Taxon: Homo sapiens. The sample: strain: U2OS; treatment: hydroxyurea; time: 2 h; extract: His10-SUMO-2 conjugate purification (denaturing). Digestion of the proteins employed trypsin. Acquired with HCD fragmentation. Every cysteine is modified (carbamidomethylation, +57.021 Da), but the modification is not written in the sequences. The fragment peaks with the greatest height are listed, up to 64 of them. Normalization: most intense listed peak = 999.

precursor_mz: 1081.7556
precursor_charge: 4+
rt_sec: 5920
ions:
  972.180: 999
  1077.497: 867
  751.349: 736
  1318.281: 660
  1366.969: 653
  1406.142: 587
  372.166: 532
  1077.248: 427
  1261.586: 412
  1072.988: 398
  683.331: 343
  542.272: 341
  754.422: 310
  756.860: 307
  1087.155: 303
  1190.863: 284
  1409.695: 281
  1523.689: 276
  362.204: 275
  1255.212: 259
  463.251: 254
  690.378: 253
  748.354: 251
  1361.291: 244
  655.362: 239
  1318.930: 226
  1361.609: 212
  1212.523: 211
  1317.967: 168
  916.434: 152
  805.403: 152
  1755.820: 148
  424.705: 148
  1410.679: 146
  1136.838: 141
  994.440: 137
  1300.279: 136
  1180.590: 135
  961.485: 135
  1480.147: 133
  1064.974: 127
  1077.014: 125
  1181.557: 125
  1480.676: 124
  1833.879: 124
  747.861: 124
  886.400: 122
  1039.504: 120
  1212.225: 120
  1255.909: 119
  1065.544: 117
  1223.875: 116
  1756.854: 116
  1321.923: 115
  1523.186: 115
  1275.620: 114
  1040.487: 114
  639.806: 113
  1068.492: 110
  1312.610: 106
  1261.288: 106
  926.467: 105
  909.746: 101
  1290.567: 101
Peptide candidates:
- SHFGLIVGDSQHSFPFSGDETNHASATSTQDFLDQVTSQK with an M+1 precursor: 0.90
Modifications: none; Molecular formula: C187H276N52O67; Monoisotopic mass: 4321.9788 Da; Share of listed intensity explained: 55%; From protein: Zinc finger protein 148 (ZNF148, Q9UQR1); Position in protein: 674-713
Assignments: 362.20 y(3), 463.25 y(4), 690.38 y(6), 805.40 y(7), 1065.54 y(9), 1180.59 y(10), 1409.70 y(12), 1755.82 y(16), 1039.50 y(19)++, 1406.14 y(26)++, 1523.19 y(28)++, 1317.97 y(37)+++, 1366.97 y(38)+++, 372.17 b(3), 542.27 b(5), 655.36 b(6), 754.42 b(7), 926.47 b(9), 639.81 b(12)++, 683.33 b(13)++, 756.86 b(14)++, 1756.85 b(16), 1072.99 b(20)++, 1261.59 b(12)-NH3, 747.86 b(14)-H2O++, 748.35 b(14)-NH3++, 1077.01 parent-H2O++++, 1077.25 parent-NH3++++, 1077.50 parent-NH3++++ M+1, 1523.69 y(28)++ M+1